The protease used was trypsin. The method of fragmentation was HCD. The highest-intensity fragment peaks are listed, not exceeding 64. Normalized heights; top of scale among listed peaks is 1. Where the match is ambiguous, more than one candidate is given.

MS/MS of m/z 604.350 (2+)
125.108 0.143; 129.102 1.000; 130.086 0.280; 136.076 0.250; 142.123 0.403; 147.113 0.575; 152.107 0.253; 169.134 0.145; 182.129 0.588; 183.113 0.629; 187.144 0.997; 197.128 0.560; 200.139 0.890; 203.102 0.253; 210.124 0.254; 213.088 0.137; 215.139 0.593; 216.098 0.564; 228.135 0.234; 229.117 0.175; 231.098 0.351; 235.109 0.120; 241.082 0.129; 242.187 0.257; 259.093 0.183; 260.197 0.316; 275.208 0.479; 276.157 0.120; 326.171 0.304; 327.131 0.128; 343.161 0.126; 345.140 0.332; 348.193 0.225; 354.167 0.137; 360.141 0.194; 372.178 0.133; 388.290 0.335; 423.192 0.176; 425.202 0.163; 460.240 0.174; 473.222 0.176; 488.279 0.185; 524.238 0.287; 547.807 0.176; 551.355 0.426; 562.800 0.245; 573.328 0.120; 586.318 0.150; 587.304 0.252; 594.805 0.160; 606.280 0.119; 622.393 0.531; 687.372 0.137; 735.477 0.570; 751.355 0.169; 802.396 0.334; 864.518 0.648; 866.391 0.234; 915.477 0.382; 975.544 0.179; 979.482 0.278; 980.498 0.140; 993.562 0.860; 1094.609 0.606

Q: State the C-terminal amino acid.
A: Lysine, K.

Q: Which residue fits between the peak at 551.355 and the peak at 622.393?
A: Spacing 71.038 -> alanine (A), residue mass 71.037.

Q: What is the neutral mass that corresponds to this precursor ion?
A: (m/z − 1.00728) × 2 = 1206.685 Da.

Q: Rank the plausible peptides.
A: LTEELAYLKK - 99%

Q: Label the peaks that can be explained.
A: 129.102 -> y1-H2O | 130.086 -> y1-NH3 | 136.076 -> Imm-Y | 147.113 -> y1 | 187.144 -> a2 | 197.128 -> b2-H2O | 203.102 -> internal TE-CO | 213.088 -> internal TE-H2O | 215.139 -> b2 | 231.098 -> internal TE | 235.109 -> internal AY | 241.082 -> internal EE-H2O | 242.187 -> internal LK | 259.093 -> internal EE | 275.208 -> y2 | 326.171 -> b3-H2O | 348.193 -> internal LAY | 354.167 -> internal EEL-H2O | 360.141 -> internal TEE | 372.178 -> internal EEL | 388.290 -> y3 | 473.222 -> b4 | 488.279 -> y8-H2O 2+ | 547.807 -> y9 2+ | 551.355 -> y4 | 622.393 -> y5 | 735.477 -> y6 | 802.396 -> b7-H2O | 864.518 -> y7 | 915.477 -> b8-H2O | 975.544 -> y8-H2O | 993.562 -> y8 | 1094.609 -> y9

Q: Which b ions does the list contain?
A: b2 and b4.